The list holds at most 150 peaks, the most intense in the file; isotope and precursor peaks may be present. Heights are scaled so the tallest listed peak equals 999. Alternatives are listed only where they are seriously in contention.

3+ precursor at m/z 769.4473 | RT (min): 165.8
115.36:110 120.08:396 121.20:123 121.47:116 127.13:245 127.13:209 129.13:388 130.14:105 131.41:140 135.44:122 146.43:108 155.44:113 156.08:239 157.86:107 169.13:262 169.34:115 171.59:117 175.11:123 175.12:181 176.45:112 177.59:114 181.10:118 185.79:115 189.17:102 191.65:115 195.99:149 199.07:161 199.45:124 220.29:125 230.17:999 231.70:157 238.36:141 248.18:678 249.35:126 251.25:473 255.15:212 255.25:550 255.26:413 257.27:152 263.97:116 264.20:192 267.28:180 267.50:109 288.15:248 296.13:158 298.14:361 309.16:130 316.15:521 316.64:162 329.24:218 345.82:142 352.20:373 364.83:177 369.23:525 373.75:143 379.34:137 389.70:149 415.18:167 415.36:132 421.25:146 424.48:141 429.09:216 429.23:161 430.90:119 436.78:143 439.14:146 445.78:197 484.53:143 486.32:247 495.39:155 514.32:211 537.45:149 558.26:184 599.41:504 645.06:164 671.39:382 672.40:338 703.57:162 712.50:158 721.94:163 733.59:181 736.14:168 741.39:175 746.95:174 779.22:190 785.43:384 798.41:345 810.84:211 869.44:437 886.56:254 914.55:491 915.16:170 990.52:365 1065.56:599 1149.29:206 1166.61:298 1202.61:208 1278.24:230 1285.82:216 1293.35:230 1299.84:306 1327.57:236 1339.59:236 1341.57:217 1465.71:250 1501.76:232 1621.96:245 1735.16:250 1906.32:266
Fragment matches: 175.12 -> y1 +R, 369.23 -> y3 +PP, 741.39 -> y7, 798.41 -> y8 +G, 869.44 -> y9 +A, 1065.56 -> y11 +PV, 1166.61 -> y12 +T, 316.15 -> b3 +[Acetyl]-SSV, 429.23 -> b4 +L, 914.55 -> b6 +QK[TMT6plex], 514.32 -> b7++ +L, 255.15 -> y2-NH3, 352.20 -> y3-NH3, 199.07 -> b2-H2O, 298.14 -> b3-H2O, 288.15 -> a3, 886.56 -> a6, 599.41 -> int(LQK[TMT6plex]), 712.50 -> int(LQK[TMT6plex]L), 230.17 -> whole tag, 127.13 -> reporter ion, 127.13 -> reporter ion, 129.13 -> reporter ion, 130.14 -> reporter ion
Leading candidate: [Acetyl]-SSVLQK[TMT6plex]LITPVAGATAEPPR
Estimated confidence: 99%
Modifications: acetylation on the N-terminus and a TMT 6/10/11-plex tag on K6
Calculated monoisotopic mass: 2305.3208 Da
Cleavages seen: 11 of 19
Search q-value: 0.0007
Species: Cyprinodon variegatus

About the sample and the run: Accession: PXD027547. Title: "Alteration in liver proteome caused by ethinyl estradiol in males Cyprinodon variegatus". Taxonomy: Cyprinodon variegatus. Recorded for this sample: run type: fraction series; material: liver; sex: male; TMT mix: 5 ethinyl estradiol 100 ng/L pools and 5 solvent control (DMSO) pools; time: 7 days exposure. Digestion protease: trypsin. Run on LTQ Orbitrap Elite.